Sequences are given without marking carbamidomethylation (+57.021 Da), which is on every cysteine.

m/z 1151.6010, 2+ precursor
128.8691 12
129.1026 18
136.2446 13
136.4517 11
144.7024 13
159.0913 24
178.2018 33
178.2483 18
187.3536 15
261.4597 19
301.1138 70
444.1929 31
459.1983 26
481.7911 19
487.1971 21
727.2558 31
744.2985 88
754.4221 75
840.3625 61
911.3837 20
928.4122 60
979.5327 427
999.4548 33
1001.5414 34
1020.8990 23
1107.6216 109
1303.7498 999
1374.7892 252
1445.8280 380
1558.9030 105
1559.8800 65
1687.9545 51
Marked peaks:
754.4221  y8
979.5327  y10
1107.6216  y11
1303.7498  y13
1374.7892  y14
1445.8280  y15
1558.9030  y16
1687.9545  y17
1001.5414  y19(2+)
301.1138  b3
487.1971  b4
744.2985  b6
928.4122  b8
999.4548  b9
727.2558  b6-NH3
840.3625  b7-NH3
911.3837  b8-NH3
459.1983  a4
159.0913  immonium W
Possible sequences:
1. ANDWQELAAPVKPQPAAAATPR (prob. 90%)
Modifications: none; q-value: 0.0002; Protein: Uncharacterized protein LOC113504329 (LOC113504329, A0A7E5WNR9); Organism: Trichoplusia ni; Neutral mass: 2301.187 Da

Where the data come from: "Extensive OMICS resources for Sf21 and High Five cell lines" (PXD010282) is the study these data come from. The study covers Spodoptera frugiperda and Trichoplusia ni. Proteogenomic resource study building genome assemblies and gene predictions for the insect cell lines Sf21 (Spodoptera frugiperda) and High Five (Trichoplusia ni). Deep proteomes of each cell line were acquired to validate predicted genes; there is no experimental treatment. Recorded for this sample: strain: High Five; material: cells; extract: tryptic peptides, high pH reversed-phase prefractionated; method: MaxQuant Andromeda peak list, HCD FTMS. The digesting enzyme was trypsin. The peak lists were processed by MaxQuant, which moves fragments of known charge to their 1+ m/z.